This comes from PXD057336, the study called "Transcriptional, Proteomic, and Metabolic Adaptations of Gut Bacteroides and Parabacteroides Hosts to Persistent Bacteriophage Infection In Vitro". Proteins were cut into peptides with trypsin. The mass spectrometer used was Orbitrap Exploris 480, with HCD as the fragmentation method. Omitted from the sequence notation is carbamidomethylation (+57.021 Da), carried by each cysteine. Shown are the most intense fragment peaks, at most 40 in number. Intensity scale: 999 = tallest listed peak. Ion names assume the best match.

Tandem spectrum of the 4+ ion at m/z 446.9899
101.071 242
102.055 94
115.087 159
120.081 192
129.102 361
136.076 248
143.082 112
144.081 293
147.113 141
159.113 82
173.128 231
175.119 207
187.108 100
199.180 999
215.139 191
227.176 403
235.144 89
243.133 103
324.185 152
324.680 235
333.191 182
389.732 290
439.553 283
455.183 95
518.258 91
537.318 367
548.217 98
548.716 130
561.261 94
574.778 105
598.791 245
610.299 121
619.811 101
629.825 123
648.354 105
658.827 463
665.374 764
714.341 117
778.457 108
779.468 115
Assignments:
ion	m/z
y1	147.113
y10^2	574.778
y11^2	610.299
y12^2	658.827
y12^3	439.553
b2	227.176
y1-H2O	129.102
y13-H2O^2	714.341
a2	199.180
E immonium	102.055
Potential peptides:
#1 ILLEPATDKDGNENKK (0.90)
Theoretical neutral mass: 1783.9316 Da
Precursor error: -0.6 ppm
Share of listed intensity explained: 36%
Backbone bonds with an ion: 5 of 15
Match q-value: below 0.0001
Measured neutral mass: 1783.930 Da